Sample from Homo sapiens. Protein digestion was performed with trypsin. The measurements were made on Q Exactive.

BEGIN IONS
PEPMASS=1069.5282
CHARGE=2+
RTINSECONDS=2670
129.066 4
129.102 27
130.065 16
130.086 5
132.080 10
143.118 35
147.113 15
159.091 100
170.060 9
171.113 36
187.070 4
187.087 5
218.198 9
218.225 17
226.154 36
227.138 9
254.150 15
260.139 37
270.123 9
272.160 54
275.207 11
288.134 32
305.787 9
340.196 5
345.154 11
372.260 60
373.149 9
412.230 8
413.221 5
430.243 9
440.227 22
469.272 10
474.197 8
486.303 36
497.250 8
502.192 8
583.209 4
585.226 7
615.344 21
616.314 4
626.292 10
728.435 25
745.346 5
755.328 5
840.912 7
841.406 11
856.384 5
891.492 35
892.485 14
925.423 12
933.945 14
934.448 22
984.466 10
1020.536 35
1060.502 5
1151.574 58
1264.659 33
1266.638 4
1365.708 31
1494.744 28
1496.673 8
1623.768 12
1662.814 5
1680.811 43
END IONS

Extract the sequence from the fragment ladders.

The neutral mass is 2137.042 Da for the 2+ precursor at m/z 1069.5282.

Reading from the C-terminal end, the y series starts at water plus a proton (19.018):
y1 147.113: +128.095 = K
y2 275.207: +128.094 = K
y3 372.260: +97.053 = P
y4 486.303: +114.043 = N
y5 615.344: +129.041 = E
y6 728.435: +113.091 = L/I
y7 891.492: +163.057 = Y
y8 1020.536: +129.044 = E
y9 1151.574: +131.038 = M
y10 1264.659: +113.085 = L/I
y11 1365.708: +101.049 = T
y12 1494.744: +129.036 = E
y? 1680.811: +186.067 = a gap consistent with W, or A + D, or E + G
Gap between the last y ion and the whole peptide (MH+): 457.24 = an unassigned stretch

With a proton (1.007) as the starting point, the b ladder from the N-terminus reads:
b2 171.113: +170.106 = a gap consistent with A + V, or G + L/I
b3 272.160: +101.047 = T

Across the two ladders, b 272.160 to the complement of y 1680.811: 186.09 = W

From these steps alone: (170.106 Da)TW(186.067 Da)ETLMEYLENPKK. L is written for L/I.

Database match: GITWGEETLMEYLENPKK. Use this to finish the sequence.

170.106: GI, 170.106 by calculation
186.067: GE, 186.064 by calculation
Whole peptide: calculated 2137.040 Da, measured 2137.042.

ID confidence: 99%
Labelled peaks: 159.09 = imm. W, 372.26 = y3, 1151.57 = y9, 272.16 = b3, 1680.81 = y14, 260.14 = int. TW-CO, 171.11 = b2, 226.15 = int. PK, 486.30 = y4, 1020.54 = y8, 143.12 = a2, 891.49 = y7, 1264.66 = y10, 288.13 = int. TW, 1365.71 = y11, 1494.74 = y12, 129.10 = y1-H2O, 728.44 = y6, 440.23 = b4-H2O, 934.45 = y15²⁺ isotope, 615.34 = y5, 147.11 = y1, 254.15 = b3-H2O, 933.95 = y15²⁺, 275.21 = y2, 345.15 = int. TWG, 841.41 = y14²⁺ isotope, 626.29 = b6-H2O, 469.27 = y4-NH3, 984.47 = y16²⁺, 270.12 = int. TW-H2O, 373.15 = int. WGE, 474.20 = int. TWGE, 502.19 = int. WGEE, 497.25 = b5-H2O, 840.91 = y14²⁺, 1662.81 = y14-H2O, 130.09 = y1-NH3, 340.20 = int. NPK, 856.38 = b8-H2O, 755.33 = b7-H2O, 187.07 = int. GE